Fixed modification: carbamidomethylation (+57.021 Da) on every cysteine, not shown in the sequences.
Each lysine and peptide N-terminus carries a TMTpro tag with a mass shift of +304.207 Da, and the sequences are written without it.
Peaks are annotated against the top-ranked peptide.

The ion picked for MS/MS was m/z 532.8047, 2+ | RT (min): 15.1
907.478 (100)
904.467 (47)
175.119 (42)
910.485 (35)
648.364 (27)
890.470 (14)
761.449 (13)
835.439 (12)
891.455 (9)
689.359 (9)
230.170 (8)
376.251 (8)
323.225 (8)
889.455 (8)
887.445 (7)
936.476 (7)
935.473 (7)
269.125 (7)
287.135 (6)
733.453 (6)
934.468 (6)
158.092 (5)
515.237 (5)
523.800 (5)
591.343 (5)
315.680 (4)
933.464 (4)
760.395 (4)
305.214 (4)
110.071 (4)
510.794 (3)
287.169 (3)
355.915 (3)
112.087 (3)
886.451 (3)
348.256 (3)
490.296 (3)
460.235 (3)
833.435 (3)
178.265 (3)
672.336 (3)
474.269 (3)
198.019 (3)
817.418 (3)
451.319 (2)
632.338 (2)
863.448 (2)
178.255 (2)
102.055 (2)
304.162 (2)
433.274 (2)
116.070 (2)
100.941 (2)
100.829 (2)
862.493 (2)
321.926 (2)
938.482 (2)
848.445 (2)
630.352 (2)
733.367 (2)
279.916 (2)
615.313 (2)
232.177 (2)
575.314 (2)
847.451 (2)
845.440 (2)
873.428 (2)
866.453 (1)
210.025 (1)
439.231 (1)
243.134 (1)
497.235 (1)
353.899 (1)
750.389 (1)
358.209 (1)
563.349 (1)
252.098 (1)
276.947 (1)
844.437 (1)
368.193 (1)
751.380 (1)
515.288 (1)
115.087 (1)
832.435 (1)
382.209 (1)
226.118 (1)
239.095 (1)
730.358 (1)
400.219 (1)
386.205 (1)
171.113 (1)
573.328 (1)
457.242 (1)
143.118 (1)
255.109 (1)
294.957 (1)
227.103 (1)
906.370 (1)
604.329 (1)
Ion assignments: 175.119 [y(1)+ +R]; 304.162 [y(2)+ +E]; 474.269 [y(4)+ +GL]; 575.314 [y(5)+ +T]; 632.338 [y(6)+ +G]; 689.359 [y(7)+ +G]; 376.251 [b(1)+ +A]; 433.274 [b(2)+ +G]; 490.296 [b(3)+ +G]; 591.343 [b(4)+ +T]; 648.364 [b(5)+ +G]; 761.449 [b(6)+ +L]; 158.092 [y(1)-NH3+]; 287.135 [y(2)-NH3+]; 400.219 [y(3)-NH3+]; 457.242 [y(4)-NH3+]; 615.313 [y(6)-NH3+]; 672.336 [y(7)-NH3+]; 573.328 [b(4)-H2O+]; 630.352 [b(5)-H2O+]; 348.256 [a(1)+]; 563.349 [a(4)+]; 733.453 [a(6)+]; 523.800 [precursor-H2O++]; 102.055 [E immonium]; 112.087 [R-NH3 immonium]; 305.214 [intact tag]
Peptide: AGGTGLER - 99%
Monoisotopic mass: 1063.5947 Da | Precursor mass error: +0.2 ppm | Order not fixed by the main ion series: none

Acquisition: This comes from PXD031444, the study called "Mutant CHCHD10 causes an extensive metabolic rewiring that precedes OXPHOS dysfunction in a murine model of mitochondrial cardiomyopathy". Organism(s): Mus musculus. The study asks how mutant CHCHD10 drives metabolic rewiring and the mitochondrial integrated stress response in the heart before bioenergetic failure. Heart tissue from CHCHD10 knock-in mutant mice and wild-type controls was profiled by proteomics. Recorded for this sample: material: heart. Enzymatic digestion was performed using trypsin. How were the spectra acquired? On Orbitrap Fusion Lumos, using HCD.